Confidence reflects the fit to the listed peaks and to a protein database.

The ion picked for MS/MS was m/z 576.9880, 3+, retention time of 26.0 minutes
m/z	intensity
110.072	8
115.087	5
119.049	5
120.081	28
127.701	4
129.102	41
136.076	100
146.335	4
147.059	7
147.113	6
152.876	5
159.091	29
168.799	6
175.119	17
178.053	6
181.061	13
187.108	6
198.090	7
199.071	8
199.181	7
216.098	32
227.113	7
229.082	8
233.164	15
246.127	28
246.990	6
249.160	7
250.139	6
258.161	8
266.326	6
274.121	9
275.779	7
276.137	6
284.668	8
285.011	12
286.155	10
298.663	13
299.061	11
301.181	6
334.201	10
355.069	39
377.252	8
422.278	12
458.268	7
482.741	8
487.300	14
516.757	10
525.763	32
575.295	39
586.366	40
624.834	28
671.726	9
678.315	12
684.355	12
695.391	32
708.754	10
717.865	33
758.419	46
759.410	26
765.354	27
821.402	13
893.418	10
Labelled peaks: y1+ 147.11, y4+ 487.30, y5+ 586.37, y7+ 758.42, b2+ 274.12, b4++ 250.14, b5++ 298.66, b6+ 695.39, y1-H2O+ 129.10, y6-NH3+ 684.36, a1+ 147.06, a2+ 246.13, internal-VKPP 422.28, immonium Y 136.08
Suggested sequence: C[Propionamide]VKPPVIYGDVSRPK
Conf.: 0.70
Lower-ranked matches: other, 0.30
Precursor neutral mass: 1727.942 Da

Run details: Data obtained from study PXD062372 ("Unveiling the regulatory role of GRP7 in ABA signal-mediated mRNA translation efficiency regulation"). Sample source (organism): Arabidopsis thaliana. Conditions of this sample: material: seedlings, 3 days old; strain: Col-0; genotype: wild type (no FLAG tag); extract: anti-FLAG immunoprecipitate; method: in-gel digest, nanoLC-MS/MS Q Exactive. The peptides come from proteins digested with trypsin. Ions fragmented via HCD.